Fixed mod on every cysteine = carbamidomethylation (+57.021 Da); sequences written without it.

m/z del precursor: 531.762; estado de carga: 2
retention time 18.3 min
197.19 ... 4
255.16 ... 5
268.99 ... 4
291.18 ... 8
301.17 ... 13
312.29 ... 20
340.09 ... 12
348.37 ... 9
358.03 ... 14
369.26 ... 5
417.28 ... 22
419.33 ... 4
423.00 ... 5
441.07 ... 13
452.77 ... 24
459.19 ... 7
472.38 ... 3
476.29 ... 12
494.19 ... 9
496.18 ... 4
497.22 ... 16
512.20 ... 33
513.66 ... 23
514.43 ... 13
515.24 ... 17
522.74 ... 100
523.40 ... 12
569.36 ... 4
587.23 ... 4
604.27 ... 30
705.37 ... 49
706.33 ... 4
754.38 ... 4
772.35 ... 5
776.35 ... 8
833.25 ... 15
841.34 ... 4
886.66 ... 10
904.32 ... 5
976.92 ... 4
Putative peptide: ASAGATAGGAGSGK
Reliability: firm
Calculated monoisotopic mass: 1061.5102 Da | Matched intensity: 71% | Backbone bonds with an ion: 9 of 13 | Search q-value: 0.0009 | Protein match: Uncharacterized protein (NPIL_72661, A0A8X6MMH5) | Residues: 436-449 | Residues whose order the peaks leave open: A7-G8, A10-G11, S12-K14
Fragment ions: 522.74 prec-H2O^2+, 705.37 y9, 512.20 b7-H2O, 604.27 y8, 452.77 y12^2+, 417.28 y11^2+, 515.24 y7-H2O, 833.25 y11, 358.03 b5, 441.07 b6-H2O, 476.29 y6, 340.09 b5-H2O, 291.18 y3, 776.35 y10, 904.32 y12, 772.35 b11, 268.99 b4-H2O, 569.36 b8-H2O, 419.33 y5, 754.38 b11-H2O, 841.34 b12-H2O, 706.33 y9 13C, 496.18 y13^2+

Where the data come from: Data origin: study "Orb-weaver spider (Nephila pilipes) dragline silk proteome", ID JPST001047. Sample source (organism): Nephila pilipes. Sample details: material: dragline silk. Proteins were digested with trypsin. Recorded on LTQ Orbitrap. Fragment tolerance: 0.5 m/z.